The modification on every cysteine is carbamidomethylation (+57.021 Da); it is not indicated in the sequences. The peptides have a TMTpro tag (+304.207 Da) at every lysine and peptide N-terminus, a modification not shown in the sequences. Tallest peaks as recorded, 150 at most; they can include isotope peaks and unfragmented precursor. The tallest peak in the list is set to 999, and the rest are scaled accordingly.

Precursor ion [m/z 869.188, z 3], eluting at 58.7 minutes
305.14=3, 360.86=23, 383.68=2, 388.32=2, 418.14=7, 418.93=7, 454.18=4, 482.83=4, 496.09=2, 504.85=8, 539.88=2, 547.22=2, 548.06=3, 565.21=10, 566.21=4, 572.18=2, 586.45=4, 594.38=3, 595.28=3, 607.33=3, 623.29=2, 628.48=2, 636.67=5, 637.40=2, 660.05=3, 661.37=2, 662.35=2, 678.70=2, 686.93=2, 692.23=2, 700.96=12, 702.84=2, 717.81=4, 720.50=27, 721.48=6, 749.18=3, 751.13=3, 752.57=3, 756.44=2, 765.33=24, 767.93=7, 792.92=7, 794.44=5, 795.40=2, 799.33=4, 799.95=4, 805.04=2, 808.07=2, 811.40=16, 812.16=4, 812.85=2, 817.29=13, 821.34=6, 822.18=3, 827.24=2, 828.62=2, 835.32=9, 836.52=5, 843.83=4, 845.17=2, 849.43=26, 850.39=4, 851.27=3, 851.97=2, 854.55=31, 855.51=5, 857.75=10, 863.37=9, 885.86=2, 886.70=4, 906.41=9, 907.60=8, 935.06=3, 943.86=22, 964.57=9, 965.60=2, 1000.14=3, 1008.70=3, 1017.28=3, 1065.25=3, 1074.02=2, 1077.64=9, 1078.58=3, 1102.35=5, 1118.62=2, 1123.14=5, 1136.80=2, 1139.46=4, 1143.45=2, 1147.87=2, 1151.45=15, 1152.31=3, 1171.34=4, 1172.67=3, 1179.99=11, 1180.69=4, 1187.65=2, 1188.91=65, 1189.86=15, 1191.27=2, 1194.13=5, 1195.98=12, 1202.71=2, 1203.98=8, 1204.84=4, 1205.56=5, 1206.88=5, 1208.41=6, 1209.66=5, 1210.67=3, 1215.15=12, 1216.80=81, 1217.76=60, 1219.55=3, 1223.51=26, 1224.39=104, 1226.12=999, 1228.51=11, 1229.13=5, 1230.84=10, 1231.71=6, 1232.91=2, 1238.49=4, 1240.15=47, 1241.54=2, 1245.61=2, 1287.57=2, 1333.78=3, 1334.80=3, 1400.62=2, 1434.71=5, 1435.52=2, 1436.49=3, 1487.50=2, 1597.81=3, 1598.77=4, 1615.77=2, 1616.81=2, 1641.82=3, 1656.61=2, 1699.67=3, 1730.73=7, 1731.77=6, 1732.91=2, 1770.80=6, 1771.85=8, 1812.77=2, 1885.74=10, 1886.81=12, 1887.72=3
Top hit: GKLTYTQQLEDLKR
Match probability: 60%
Neutral mass: 2604.542 Da
Labelled peaks:
360.86  y3^2
720.50  y3
721.48  y3 iso1
765.33  b8^2
943.86  b11^2

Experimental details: Source organism: Homo sapiens. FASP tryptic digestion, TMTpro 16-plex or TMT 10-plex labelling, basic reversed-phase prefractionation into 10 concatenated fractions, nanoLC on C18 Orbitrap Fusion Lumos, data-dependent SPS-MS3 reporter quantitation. Digest: trypsin. Acquisition details: instrument Orbitrap Fusion Lumos, fragmentation CID. MS2 resolution: low (0.5 m/z tolerance).